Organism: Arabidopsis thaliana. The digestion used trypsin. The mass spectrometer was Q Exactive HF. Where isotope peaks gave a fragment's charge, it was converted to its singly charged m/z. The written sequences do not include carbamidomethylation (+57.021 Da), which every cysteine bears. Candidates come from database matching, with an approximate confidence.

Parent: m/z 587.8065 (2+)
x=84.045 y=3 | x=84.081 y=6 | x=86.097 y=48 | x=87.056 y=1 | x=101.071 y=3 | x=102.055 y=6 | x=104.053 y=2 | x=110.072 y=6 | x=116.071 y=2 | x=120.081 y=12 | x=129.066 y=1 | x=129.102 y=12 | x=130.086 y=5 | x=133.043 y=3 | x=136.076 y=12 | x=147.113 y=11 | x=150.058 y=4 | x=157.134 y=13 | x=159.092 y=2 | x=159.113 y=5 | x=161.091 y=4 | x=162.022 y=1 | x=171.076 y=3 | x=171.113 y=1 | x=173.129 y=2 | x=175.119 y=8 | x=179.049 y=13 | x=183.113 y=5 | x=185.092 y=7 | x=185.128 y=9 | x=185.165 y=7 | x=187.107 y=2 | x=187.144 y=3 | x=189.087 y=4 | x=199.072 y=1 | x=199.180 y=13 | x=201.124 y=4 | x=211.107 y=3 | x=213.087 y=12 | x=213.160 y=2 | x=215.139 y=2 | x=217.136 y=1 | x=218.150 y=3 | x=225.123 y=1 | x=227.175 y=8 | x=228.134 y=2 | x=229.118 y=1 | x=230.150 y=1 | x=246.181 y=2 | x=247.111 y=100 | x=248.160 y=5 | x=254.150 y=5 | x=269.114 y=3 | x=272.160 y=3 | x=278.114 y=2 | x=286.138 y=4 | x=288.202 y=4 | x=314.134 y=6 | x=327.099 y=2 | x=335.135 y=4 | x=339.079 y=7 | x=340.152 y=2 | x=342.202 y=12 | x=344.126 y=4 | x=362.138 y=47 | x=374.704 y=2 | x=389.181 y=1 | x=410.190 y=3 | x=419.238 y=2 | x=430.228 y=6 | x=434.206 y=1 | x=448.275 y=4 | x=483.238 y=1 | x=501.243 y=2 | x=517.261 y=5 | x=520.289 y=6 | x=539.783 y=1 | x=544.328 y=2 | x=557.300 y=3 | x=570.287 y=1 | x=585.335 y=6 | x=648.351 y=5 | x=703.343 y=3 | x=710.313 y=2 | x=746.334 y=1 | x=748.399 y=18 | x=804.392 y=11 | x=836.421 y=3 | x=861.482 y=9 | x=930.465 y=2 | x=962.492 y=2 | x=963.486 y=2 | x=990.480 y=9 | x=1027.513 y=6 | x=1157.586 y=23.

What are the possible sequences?
ALSVTWSPDAK (confident, 99%)

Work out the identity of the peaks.
mz,ion
84.081,imm. K-17
86.097,imm. L/I
129.102,y1-18
130.086,y1-17
147.113,y1
157.134,a2
159.092,imm. W
185.128,b2
201.124,y2-17
218.150,y2
254.150,b3-18
272.160,b3
430.228,y4
517.261,y5
703.343,y6
804.392,y7
990.480,y9

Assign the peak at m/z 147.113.
You are looking at y1 at m/z 147.113, which corresponds to the last residue (K), charge 1+.